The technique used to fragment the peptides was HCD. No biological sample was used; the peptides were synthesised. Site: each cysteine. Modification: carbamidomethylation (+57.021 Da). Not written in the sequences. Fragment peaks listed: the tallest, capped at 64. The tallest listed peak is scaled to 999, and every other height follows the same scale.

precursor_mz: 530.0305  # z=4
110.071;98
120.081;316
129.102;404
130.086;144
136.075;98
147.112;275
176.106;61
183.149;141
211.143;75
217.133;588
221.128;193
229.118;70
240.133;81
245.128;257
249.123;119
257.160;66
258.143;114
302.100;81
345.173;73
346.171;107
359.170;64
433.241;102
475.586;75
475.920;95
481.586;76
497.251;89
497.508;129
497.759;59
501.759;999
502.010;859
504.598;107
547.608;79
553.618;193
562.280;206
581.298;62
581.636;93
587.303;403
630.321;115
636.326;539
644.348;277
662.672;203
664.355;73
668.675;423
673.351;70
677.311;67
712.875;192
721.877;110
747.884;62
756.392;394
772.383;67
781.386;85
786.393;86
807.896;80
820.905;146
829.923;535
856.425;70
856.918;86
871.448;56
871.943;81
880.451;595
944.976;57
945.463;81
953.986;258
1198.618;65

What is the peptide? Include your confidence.
IPFTFSHLDRLLDESAQK
How sure: 99%
Other contenders: n/a

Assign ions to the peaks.
110.071 [imm(H)]; 120.081 [imm(F)]; 129.102 [y1-H2O]; 130.086 [y1-NH3]; 147.112 [y1]; 183.149 [a2]; 211.143 [b2]; 217.133 [internal PF-CO]; 221.128 [internal FT-CO]; 229.118 [internal LD]; 245.128 [internal PF]; 249.123 [internal FT]; 257.160 [y2-H2O]; 258.143 [y2-NH3]; 433.241 [y4]; 475.586 [y12+++]; 475.920 [y12+++ 13C]; 501.759 [y17++++]; 502.010 [y17++++ 13C]; 504.598 [y13+++]; 553.618 [y14+++]; 562.280 [y5]; 587.303 [y15+++]; 636.326 [y16+++]; 644.348 [y11++]; 664.355 [b11++]; 668.675 [y17+++]; 677.311 [y6]; 712.875 [y12++]; 747.884 [y13-NH3++]; 756.392 [y13++]; 772.383 [y7-H2O]; 829.923 [y14++]; 871.448 [y15-H2O++]; 871.943 [y15-NH3++]; 880.451 [y15++]; 944.976 [y16-H2O++]; 945.463 [y16-NH3++]; 953.986 [y16++]